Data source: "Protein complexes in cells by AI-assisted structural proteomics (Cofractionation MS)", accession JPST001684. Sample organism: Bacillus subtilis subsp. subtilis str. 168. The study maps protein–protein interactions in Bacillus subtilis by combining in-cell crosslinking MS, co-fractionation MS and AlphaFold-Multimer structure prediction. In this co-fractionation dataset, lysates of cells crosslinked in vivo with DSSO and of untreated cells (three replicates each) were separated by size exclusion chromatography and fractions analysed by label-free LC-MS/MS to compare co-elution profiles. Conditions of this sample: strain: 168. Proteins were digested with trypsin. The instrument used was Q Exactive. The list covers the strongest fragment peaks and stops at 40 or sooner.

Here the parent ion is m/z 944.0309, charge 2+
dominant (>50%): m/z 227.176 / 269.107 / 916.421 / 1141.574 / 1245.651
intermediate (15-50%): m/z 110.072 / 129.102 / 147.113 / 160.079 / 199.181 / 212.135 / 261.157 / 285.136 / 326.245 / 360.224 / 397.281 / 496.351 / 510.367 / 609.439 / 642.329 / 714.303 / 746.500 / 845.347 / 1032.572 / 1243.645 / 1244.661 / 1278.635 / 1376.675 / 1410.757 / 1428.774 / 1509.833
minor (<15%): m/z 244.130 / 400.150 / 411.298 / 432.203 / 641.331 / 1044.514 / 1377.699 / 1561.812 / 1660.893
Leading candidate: ILVLAVHPHMETSVVNK (confidence 0.98)
Molecular formula: C85H143N23O23S | Error: +1.3 ppm | Bonds covered: 10 of 16 | Taxon: Bacillus subtilis | Stretches of unproven order: L4-A5, H9-S13
Annotation:
1141.574 → y10
227.176 → b2
269.107 → internal HM
261.157 → y2
326.245 → b3
1410.757 → b13-H2O
129.102 → y1-H2O
1278.635 → y11
397.281 → internal LVLA
510.367 → b5
360.224 → y3
746.500 → b7
1509.833 → b14-H2O
199.181 → a2
147.113 → y1
609.439 → b6
110.072 → immonium H
1428.774 → b13
1561.812 → y14
1660.893 → y15
1377.699 → y12
244.130 → y2-NH3
1044.514 → y9